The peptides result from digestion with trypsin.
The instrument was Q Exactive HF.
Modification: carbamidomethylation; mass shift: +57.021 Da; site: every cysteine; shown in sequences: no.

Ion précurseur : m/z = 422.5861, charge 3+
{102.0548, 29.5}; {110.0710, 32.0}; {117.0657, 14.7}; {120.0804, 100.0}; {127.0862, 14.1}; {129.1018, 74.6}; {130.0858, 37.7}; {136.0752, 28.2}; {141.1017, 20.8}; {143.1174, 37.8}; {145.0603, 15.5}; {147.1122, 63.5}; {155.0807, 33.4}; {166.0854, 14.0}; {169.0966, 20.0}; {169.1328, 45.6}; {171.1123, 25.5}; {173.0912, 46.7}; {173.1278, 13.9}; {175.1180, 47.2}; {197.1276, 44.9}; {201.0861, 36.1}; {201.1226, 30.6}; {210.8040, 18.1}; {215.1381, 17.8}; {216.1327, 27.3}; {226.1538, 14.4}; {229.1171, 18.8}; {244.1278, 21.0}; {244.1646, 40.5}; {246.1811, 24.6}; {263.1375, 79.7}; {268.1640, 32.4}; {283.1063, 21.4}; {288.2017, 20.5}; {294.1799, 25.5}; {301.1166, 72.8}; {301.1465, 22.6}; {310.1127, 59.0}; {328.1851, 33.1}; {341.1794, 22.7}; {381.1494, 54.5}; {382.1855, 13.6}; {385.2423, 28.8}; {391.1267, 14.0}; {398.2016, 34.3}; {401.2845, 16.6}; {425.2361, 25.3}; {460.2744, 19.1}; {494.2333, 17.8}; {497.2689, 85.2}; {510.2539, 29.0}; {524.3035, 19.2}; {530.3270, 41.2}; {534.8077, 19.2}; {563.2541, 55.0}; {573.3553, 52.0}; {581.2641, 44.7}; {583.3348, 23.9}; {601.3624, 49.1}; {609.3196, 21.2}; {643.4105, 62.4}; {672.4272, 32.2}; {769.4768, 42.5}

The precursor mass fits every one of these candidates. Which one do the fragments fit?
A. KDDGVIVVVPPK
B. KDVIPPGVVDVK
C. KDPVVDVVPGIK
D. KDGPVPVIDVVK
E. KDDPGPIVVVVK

D, that is, KDGPVPVIDVVK. Matches (b and y ions) = 4 for A, 4 for B, 3 for C, 12 for D and 4 for E.

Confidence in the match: 0.99
Fragment ions: 147.11 y1, 246.18 y2, 173.13 y3^2+, 460.27 y4, 573.36 y5, 672.43 y6, 769.48 y7, 385.24 y7^2+, 244.13 b2, 301.15 b3, 398.20 b4, 497.27 b5, 129.10 y1-H2O, 130.09 y1-NH3, 216.13 a2, 294.18 internal PVP, 328.19 internal VID, 425.24 internal PVID, 524.30 internal PVIDV